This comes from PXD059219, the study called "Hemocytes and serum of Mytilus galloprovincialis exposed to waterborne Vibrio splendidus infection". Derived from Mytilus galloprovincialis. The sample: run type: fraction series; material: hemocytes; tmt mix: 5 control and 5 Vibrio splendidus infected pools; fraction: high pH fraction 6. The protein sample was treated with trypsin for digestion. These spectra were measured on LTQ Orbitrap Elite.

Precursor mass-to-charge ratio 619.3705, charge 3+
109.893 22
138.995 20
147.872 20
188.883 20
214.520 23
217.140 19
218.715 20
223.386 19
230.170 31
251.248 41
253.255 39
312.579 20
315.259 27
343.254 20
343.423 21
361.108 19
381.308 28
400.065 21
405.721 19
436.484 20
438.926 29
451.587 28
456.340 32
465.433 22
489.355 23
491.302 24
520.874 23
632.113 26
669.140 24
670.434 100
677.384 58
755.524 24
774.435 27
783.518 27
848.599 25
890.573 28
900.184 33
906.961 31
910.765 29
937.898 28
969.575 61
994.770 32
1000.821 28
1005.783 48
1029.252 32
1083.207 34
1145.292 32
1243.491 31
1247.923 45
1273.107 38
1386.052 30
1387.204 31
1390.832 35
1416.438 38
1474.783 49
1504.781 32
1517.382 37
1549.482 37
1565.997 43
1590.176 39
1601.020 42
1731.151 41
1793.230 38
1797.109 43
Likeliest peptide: (+229.16)-ILVDIEGLPWDK(+229.16), high
PTMs: a TMT 6/10/11-plex tag on the N-terminus and a TMT 6/10/11-plex tag on K12
Chemical formula: C82[13C]8H144N16[15N]2O23
Cleavages seen: 8 of 11
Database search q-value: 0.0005
From protein: Alpha-1,4 glucan phosphorylase (MGAL_10B047227, A0A8B6CW94)
Position in protein: 354-365
Species: Mytilus galloprovincialis
Neutral mass: 1855.090 Da
Stretches of unproven order: V3-D4, E6-G7, D11-K12
Labelled peaks:
m/z 491.302: y2
m/z 677.384: y3
m/z 774.435: y4
m/z 343.254: b1
m/z 456.340: b2
m/z 670.434: b4
m/z 783.518: b5
m/z 969.575: b7
m/z 315.259: a1
m/z 755.524: a5
m/z 230.170: tag ion